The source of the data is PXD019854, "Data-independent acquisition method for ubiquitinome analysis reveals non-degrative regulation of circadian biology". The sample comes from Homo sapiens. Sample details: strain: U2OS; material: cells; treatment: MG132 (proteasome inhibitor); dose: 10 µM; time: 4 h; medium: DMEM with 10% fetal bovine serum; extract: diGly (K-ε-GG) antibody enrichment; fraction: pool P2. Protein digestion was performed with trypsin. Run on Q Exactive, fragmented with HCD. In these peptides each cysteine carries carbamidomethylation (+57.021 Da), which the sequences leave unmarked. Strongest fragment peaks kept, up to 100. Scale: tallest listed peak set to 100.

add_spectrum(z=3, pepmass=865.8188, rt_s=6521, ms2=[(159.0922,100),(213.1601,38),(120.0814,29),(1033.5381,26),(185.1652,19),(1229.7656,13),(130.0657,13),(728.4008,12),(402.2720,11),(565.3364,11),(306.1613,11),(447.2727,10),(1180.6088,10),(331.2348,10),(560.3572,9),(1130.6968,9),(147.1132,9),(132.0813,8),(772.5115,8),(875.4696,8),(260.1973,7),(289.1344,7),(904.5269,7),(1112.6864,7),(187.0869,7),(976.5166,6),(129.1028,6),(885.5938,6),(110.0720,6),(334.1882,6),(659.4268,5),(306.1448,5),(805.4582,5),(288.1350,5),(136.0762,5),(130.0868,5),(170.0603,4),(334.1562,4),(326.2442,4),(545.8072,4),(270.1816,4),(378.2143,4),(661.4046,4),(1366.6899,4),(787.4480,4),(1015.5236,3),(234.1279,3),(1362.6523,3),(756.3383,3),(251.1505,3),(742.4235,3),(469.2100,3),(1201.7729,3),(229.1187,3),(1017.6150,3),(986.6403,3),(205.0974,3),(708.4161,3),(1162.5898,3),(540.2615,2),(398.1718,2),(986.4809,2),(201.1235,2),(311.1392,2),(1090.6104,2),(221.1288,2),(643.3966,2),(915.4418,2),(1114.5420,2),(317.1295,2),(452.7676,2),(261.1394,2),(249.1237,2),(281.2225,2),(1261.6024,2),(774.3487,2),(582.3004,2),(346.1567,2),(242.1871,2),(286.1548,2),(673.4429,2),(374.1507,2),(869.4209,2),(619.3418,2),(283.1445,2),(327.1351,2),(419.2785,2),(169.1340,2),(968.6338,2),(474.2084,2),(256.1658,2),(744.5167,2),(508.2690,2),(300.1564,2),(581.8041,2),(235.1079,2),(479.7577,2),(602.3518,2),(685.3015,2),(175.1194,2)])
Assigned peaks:
159.0922,immonium W
213.1601,b2
120.0814,immonium F
1033.5381,y9
185.1652,a2
1229.7656,b12
728.4008,y6
402.2720,y4
565.3364,y5
306.1613,int(WF-CO)
447.2727,int(IPVH)
1180.6088,y10
331.2348,y3
560.3572,int(PVHLI)
1130.6968,b11
147.1132,y1
772.5115,b7
875.4696,y7
260.1973,y2
1112.6864,b11-H2O
976.5166,y8
129.1028,y1-H2O
885.5938,b8
110.0720,immonium H
334.1882,int(PVH)
659.4268,b6
306.1448,int(FGT)
288.1350,int(FGT-H2O)
136.0762,immonium Y
130.0868,y1-NH3
334.1562,int(WF)
326.2442,b3
661.4046,int(PVHLIT)
1366.6899,y11
1015.5236,y9-H2O
251.1505,int(HL)
469.2100,int(GTFY)
1201.7729,a12
986.6403,b9
205.0974,int(FG)
1162.5898,y10-H2O
398.1718,int(YYA)
311.1392,int(FY)
221.1288,int(TF-CO)
249.1237,int(TF)
582.3004,y10-H2O++ 13C
242.1871,y2-H2O
286.1548,int(VW)
283.1445,int(FY-CO)
327.1351,int(YY)
968.6338,b9-H2O
256.1658,int(AAL)
744.5167,a7
508.2690,y9-H2O++
581.8041,y10-H2O++
235.1079,int(YA)
479.7577,y8-H2O++
Peptide call: VLIPVHLITSGVWFGTFYYAALK
Match confidence: 99%
Other possibilities: none found
Monoisotopic mass: 2594.4301 Da; Intensity explained: 78%; Cleavages seen: 18 of 22; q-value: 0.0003; Source protein: Protein FAM210A (FAM210A, Q96ND0); Position in protein: 136-158; Neutral mass: 2594.435 Da; Stretches of unproven order: V1-L2, P4-H6, S10-G11